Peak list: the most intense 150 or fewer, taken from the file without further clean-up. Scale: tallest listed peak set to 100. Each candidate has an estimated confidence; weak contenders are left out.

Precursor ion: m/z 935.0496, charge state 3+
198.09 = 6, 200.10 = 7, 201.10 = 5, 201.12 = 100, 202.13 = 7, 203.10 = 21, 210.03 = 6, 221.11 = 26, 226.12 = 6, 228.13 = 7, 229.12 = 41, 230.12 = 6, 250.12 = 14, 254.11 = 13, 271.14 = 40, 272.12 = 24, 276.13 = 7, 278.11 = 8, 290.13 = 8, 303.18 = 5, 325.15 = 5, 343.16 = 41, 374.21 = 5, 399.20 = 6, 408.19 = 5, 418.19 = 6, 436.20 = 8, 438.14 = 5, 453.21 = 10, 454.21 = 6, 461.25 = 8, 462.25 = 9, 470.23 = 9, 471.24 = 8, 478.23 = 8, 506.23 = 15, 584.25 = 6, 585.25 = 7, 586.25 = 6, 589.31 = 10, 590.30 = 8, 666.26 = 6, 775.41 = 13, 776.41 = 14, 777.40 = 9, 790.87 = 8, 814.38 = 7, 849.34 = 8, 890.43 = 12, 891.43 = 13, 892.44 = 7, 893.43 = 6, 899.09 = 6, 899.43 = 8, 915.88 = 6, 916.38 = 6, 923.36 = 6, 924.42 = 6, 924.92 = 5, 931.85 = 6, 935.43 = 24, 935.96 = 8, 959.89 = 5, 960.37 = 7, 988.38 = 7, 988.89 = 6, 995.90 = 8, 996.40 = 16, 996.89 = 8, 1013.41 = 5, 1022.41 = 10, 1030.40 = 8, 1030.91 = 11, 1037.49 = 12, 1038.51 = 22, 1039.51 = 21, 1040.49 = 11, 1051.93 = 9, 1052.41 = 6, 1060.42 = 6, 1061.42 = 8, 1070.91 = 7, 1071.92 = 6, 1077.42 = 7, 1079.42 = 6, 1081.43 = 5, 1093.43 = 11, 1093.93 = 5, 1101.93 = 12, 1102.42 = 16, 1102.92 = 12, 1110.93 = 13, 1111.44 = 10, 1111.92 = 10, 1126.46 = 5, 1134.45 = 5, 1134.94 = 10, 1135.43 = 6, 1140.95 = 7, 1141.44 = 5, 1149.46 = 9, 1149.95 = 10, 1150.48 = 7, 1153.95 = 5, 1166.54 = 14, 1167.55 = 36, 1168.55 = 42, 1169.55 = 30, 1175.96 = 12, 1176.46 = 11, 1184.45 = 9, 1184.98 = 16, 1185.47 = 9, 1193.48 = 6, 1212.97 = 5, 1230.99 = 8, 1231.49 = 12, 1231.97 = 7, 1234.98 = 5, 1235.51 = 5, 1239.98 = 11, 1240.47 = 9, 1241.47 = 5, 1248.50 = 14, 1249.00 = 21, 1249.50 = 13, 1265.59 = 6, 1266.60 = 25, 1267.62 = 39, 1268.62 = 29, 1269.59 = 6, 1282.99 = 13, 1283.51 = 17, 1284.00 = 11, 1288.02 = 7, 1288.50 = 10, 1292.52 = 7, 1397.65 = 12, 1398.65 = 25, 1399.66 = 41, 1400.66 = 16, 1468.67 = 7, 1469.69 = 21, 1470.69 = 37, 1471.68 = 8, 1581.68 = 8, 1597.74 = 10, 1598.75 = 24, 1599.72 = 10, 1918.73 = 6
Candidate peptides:
- DLNYC(+57.02)FSGMSDHRYGDGGSTFQSTT 0.99
Formula: C117H167N33O44S2
Calculated monoisotopic mass: 2802.1286 Da
Explained intensity: 32%
Backbone bonds with an ion: 12 of 24
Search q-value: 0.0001
Protein: Heterogeneous nuclear ribonucleoprotein H (HNRNPH1, P31943)
Neutral mass: 2802.127 Da
Stretches of unproven order: D1-L2, S7-D16, G18-S19
Annotated peaks:
m/z 201.12: a2
m/z 229.12: b2
m/z 343.16: b3
m/z 221.11: y2
m/z 203.10: y2-H2O
m/z 1249.00: b22²⁺ 13C
m/z 996.40: y19²⁺ 13C
m/z 1102.42: b20-H2O²⁺ 13C
m/z 506.23: b4
m/z 1248.50: b22²⁺
m/z 1249.50: b22²⁺ 13C2
m/z 1110.93: b20²⁺
m/z 1282.99: b23-H2O²⁺
m/z 1102.92: b20-H2O²⁺ 13C2
m/z 1231.49: y22²⁺ 13C
m/z 1101.93: b20-H2O²⁺
m/z 1175.96: b21-NH3²⁺
m/z 1239.98: b22-NH3²⁺
m/z 1176.46: b21-NH3²⁺ 13C
m/z 1149.95: y21²⁺ 13C
m/z 1111.44: b20²⁺ 13C
m/z 1149.46: y21²⁺
m/z 1184.45: b21²⁺
m/z 1230.99: y22²⁺
m/z 995.90: y19²⁺
m/z 436.20: y4
m/z 290.13: y3-H2O
m/z 478.23: a4
m/z 1140.95: y21-NH3²⁺
m/z 1288.02: y23²⁺
m/z 988.38: b17²⁺
m/z 202.13: a2 13C
m/z 1060.42: b19²⁺
m/z 418.19: y4-H2O
m/z 1918.73: b16
m/z 230.12: b2 13C
m/z 666.26: b5
m/z 438.14: int NYC(+57.02)
m/z 325.15: b3-H2O
m/z 959.89: b16²⁺

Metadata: This one is from Homo sapiens. The study purifies native 40S hnRNP particles from human cells and defines their protein composition by label-free quantitative mass spectrometry. It also analyses the hnRNP C-3xFLAG interactome by immunoprecipitation with and without RNase A treatment. Enzyme: trypsin.